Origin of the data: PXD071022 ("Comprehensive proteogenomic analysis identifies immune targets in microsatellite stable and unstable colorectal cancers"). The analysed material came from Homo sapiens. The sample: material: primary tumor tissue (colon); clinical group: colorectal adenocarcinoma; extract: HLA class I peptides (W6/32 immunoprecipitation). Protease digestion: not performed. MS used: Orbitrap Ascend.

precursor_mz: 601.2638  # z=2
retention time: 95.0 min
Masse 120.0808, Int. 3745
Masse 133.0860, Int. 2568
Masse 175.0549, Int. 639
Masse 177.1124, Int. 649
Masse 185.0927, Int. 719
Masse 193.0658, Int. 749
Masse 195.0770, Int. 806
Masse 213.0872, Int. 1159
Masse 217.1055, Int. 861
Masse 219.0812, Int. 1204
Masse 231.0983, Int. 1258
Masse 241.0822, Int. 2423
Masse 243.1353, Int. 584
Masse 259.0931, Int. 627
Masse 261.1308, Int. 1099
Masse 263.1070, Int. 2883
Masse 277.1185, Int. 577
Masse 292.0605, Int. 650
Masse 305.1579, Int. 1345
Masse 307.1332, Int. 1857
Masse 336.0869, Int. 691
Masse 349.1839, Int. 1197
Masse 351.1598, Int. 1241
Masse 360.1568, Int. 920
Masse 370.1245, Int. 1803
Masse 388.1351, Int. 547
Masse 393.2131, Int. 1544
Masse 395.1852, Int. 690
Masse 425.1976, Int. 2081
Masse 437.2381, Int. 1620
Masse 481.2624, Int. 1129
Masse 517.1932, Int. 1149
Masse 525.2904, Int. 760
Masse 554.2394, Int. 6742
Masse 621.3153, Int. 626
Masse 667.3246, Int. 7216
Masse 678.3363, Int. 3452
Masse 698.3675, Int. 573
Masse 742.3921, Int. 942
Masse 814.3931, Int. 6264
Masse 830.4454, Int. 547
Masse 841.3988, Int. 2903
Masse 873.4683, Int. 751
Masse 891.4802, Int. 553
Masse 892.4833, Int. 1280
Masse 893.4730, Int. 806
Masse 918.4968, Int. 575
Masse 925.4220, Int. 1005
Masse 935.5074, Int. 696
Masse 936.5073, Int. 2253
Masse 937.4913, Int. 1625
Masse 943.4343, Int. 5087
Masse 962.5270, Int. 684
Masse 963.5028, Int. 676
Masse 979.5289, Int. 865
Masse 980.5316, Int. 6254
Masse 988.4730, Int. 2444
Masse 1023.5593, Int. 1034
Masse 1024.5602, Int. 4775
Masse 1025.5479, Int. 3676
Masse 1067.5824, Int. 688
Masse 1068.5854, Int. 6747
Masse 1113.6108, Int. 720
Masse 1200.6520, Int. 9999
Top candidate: EEEFIERCF (99%)
Chemical formula: C53H76N12O18S
Theoretical neutral mass: 1200.5121 Da
Explained intensity: 32%
Cleavages seen: 5 of 8
From protein: Polyadenylate-binding protein-interacting protein 2 (PAIP2, Q9BPZ3)
Protein positions: 53-61
Precursor neutral mass: 1200.513 Da
Peaks accounted for:
Masse 120.0808, Int. 3745 = F immonium
Masse 133.0860, Int. 2568 = none
Masse 175.0549, Int. 639 = none
Masse 177.1124, Int. 649 = none
Masse 185.0927, Int. 719 = none
Masse 193.0658, Int. 749 = none
Masse 195.0770, Int. 806 = none
Masse 213.0872, Int. 1159 = none
Masse 217.1055, Int. 861 = none
Masse 219.0812, Int. 1204 = none
Masse 231.0983, Int. 1258 = a2
Masse 241.0822, Int. 2423 = b2-H2O
Masse 243.1353, Int. 584 = none
Masse 259.0931, Int. 627 = b2
Masse 261.1308, Int. 1099 = none
Masse 263.1070, Int. 2883 = none
Masse 277.1185, Int. 577 = none
Masse 292.0605, Int. 650 = none
Masse 305.1579, Int. 1345 = none
Masse 307.1332, Int. 1857 = none
Masse 336.0869, Int. 691 = none
Masse 349.1839, Int. 1197 = none
Masse 351.1598, Int. 1241 = none
Masse 360.1568, Int. 920 = none
Masse 370.1245, Int. 1803 = b3-H2O
Masse 388.1351, Int. 547 = b3
Masse 393.2131, Int. 1544 = none
Masse 395.1852, Int. 690 = none
Masse 425.1976, Int. 2081 = y3
Masse 437.2381, Int. 1620 = none
Masse 481.2624, Int. 1129 = none
Masse 517.1932, Int. 1149 = b4-H2O
Masse 525.2904, Int. 760 = none
Masse 554.2394, Int. 6742 = y4
Masse 621.3153, Int. 626 = none
Masse 667.3246, Int. 7216 = y5
Masse 678.3363, Int. 3452 = none
Masse 698.3675, Int. 573 = none
Masse 742.3921, Int. 942 = none
Masse 814.3931, Int. 6264 = y6
Masse 830.4454, Int. 547 = none
Masse 841.3988, Int. 2903 = none
Masse 873.4683, Int. 751 = none
Masse 891.4802, Int. 553 = none
Masse 892.4833, Int. 1280 = none
Masse 893.4730, Int. 806 = none
Masse 918.4968, Int. 575 = none
Masse 925.4220, Int. 1005 = y7-H2O
Masse 935.5074, Int. 696 = none
Masse 936.5073, Int. 2253 = none
Masse 937.4913, Int. 1625 = none
Masse 943.4343, Int. 5087 = y7
Masse 962.5270, Int. 684 = none
Masse 963.5028, Int. 676 = none
Masse 979.5289, Int. 865 = none
Masse 980.5316, Int. 6254 = none
Masse 988.4730, Int. 2444 = none
Masse 1023.5593, Int. 1034 = none
Masse 1024.5602, Int. 4775 = none
Masse 1025.5479, Int. 3676 = none
Masse 1067.5824, Int. 688 = none
Masse 1068.5854, Int. 6747 = none
Masse 1113.6108, Int. 720 = none
Masse 1200.6520, Int. 9999 = none